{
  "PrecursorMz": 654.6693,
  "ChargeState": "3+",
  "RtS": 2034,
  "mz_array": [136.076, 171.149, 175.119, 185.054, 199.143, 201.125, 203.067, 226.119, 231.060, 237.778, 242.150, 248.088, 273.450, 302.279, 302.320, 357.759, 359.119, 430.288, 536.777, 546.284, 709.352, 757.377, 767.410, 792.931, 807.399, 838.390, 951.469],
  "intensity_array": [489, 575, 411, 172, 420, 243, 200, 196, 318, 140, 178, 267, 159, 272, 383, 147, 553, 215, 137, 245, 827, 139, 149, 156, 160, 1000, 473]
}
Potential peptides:
- VVISPTGTIDGDFDDVRR (possible, 60%)
- anything else (possible, 40%)
Precursor neutral mass: 1960.986 Da
Interpreted peaks: 175.12 y1, 430.29 y3, 807.40 y6, 199.14 b2, 171.15 a2

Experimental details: Species in the dataset: Hordeum vulgare and Rhizopus arrhizus. Sample details: treatment: solid-state fermentation with Rhizopus oryzae; material: brewer's spent grain. The peptides come from proteins digested with trypsin. Data were collected with HCD fragmentation on Q Exactive HF.